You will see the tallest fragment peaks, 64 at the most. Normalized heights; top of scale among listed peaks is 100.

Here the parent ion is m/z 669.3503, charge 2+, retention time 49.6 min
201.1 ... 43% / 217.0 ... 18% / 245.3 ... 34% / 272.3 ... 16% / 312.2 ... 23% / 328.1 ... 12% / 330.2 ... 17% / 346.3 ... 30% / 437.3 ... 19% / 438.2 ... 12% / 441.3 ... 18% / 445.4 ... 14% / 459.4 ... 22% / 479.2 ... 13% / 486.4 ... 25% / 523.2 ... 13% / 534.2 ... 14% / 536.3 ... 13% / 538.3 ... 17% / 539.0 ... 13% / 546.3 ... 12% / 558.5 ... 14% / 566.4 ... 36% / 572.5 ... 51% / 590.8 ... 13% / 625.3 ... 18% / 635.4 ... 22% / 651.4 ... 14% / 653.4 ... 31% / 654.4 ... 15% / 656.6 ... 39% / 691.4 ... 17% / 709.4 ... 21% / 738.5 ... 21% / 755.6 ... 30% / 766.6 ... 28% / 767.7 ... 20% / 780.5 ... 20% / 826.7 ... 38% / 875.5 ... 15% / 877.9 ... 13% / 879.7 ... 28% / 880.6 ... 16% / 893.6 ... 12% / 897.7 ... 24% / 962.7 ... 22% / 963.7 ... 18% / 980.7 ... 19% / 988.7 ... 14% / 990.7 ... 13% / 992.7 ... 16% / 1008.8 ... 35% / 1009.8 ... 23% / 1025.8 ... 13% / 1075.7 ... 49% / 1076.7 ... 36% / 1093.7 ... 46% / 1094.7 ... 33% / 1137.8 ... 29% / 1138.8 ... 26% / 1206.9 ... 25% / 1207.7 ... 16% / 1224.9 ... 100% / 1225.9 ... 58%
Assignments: 245.3 -> y_2; 346.3 -> y_3; 572.5 -> y_5; 709.4 -> y_6; 780.5 -> y_7; 879.7 -> y_8; 1008.8 -> y_9; 1137.8 -> y_10; 1224.9 -> y_11; 201.1 -> b_2; 330.2 -> b_3; 459.4 -> b_4; 558.5 -> b_5; 766.6 -> b_7; 992.7 -> b_9; 1093.7 -> b_10; 1206.9 -> b_11; 990.7 -> y_9-H2O; 441.3 -> b_4-H2O; 1075.7 -> b_10-H2O; 880.6 -> y_8 M+1; 1009.8 -> y_9 M+1; 1076.7 -> b_10-H2O M+1; 1094.7 -> b_10 M+1; 1138.8 -> y_10 M+1; 1207.7 -> b_11 M+1; 1225.9 -> y_11 M+1
Proposed peptide: ISEEVAHPETLL, 0.99
Mods: none
Formula: C59H96N14O21
Intensity explained: 55%
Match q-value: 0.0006
Measured neutral mass: 1336.686 Da
Order not fixed by the main ion series: P8-E9

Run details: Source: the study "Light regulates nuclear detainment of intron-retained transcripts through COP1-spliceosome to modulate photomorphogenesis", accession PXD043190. This one is from Arabidopsis thaliana. Sample details: genotype: DCS4 overexpression (Flag tag); treatment: immunoprecipitation bait DCS4 (Flag tag). The proteins had been digested by trypsin. The instrument was Orbitrap Fusion, and the fragmentation method was HCD. MS2 resolution: low (0.5 m/z tolerance).